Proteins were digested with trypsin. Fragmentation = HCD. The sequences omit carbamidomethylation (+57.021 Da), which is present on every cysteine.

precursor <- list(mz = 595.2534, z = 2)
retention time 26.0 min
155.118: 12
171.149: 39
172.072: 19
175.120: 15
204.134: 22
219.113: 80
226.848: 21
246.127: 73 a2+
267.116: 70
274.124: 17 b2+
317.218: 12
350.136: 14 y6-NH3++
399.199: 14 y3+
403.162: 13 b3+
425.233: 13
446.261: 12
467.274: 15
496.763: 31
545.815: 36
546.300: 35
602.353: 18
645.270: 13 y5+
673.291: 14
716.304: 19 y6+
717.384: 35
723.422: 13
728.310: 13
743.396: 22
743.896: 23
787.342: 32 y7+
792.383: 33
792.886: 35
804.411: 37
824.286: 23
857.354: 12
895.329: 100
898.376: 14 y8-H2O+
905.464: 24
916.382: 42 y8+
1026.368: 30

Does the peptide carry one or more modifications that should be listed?
Modifications to report: none.

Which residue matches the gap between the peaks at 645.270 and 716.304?
The separation is 71.034, consistent with alanine (A) at residue mass 71.037.

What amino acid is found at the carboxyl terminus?
That is lysine (K).

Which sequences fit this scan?
CLEAAMDHDK (confidence 0.99)

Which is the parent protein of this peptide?
Lon protease (lon, P0A9M0), residues 39 to 48.